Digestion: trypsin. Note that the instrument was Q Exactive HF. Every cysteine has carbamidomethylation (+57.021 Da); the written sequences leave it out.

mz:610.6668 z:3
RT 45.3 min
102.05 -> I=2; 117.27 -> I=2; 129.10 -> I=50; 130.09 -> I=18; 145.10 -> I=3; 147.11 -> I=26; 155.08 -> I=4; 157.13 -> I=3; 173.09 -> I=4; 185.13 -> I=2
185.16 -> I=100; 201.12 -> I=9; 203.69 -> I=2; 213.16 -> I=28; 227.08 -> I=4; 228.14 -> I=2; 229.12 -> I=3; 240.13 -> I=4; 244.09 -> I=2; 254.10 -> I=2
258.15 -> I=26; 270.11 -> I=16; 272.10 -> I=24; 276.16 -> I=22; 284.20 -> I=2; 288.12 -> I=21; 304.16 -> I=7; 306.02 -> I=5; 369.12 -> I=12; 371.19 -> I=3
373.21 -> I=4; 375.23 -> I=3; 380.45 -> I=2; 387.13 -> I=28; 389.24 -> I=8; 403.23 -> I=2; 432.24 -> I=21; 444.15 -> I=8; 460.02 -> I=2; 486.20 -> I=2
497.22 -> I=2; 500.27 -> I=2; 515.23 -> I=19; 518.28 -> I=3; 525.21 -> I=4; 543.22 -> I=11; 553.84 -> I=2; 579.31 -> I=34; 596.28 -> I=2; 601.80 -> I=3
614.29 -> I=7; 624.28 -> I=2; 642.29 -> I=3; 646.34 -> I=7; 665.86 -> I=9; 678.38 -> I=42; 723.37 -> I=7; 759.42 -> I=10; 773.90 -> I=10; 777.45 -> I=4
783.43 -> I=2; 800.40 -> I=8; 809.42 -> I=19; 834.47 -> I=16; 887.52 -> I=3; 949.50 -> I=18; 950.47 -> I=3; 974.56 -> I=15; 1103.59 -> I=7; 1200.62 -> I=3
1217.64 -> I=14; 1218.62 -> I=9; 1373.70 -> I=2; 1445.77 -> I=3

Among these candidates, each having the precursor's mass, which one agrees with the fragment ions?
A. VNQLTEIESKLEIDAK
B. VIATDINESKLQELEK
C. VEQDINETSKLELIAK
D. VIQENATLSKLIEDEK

(B)
Matched fragment ions of the b and y series: 1 for A, 17 for B, 2 for C and 4 for D.

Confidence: 0.99
What each peak is: 185.16: a2, 129.10: y1-H2O, 213.16: b2, 147.11: y1, 258.15: y2-H2O, 276.16: y2, 288.12: int ATD, 809.42: y14(2+), 130.09: y1-NH3, 270.11: int ATD-H2O, 974.56: y8, 1217.64: y10, 759.42: y6, 773.90: y13(2+), 665.86: y11(2+), 201.12: int DI-CO, 800.40: y14-H2O(2+), 389.24: y3, 723.37: y12(2+), 646.34: y5, 1103.59: y9, 155.08: int AT-H2O, 173.09: int AT, 371.19: int LQE, 518.28: y4, 887.52: y7, 145.10: int AT-CO, 1200.62: y10-NH3, 229.12: int DI, 157.13: int IA-CO, 500.27: b5, 244.09: int NE, 185.13: int IA, 284.20: b3, 102.05: imm(E), 228.14: int IN